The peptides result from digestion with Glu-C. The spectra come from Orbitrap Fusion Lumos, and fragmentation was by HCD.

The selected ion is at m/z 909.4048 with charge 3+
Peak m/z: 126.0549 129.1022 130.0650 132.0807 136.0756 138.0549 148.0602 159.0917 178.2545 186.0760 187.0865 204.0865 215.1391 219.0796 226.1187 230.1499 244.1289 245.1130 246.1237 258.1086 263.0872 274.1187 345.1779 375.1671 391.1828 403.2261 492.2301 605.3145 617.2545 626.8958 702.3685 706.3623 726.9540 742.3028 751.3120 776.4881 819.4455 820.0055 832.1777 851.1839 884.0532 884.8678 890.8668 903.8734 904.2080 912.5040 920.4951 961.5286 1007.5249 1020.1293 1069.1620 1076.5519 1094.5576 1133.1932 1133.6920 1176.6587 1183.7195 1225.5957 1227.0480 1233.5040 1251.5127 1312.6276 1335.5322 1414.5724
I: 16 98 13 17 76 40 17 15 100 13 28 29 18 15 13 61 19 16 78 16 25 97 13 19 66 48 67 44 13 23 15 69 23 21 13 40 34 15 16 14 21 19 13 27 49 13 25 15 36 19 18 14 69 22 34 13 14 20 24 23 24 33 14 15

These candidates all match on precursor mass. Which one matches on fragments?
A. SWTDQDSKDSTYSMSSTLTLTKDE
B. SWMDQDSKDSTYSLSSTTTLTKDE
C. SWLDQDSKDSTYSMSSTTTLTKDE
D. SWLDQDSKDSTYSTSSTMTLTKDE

Selected: A, SWTDQDSKDSTYSMSSTLTLTKDE. The counts of b and y ions that match are 18 for A, 8 for B, 8 for C and 8 for D.

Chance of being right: 0.99
Ions assigned: imm(Y) 136.0756, y1 148.0602, imm(W) 159.0917, int. TL 215.1391, int. SM 219.0796, int. TK 230.1499, int. KD 244.1289, a2 246.1237, y2 263.0872, b2 274.1187, int. TKD 345.1779, b3 375.1671, y3 391.1828, y4 492.2301, y5 605.3145, b11-H2O²⁺ 617.2545, y6 706.3623, b13-H2O²⁺ 742.3028, b13²⁺ 751.3120, y7 819.4455, y8 920.4951, y9 1007.5249, y10-H2O 1076.5519, y10 1094.5576, y11 1225.5957, y22²⁺ 1227.0480, b11-H2O 1233.5040, b11 1251.5127, y12 1312.6276, b12 1414.5724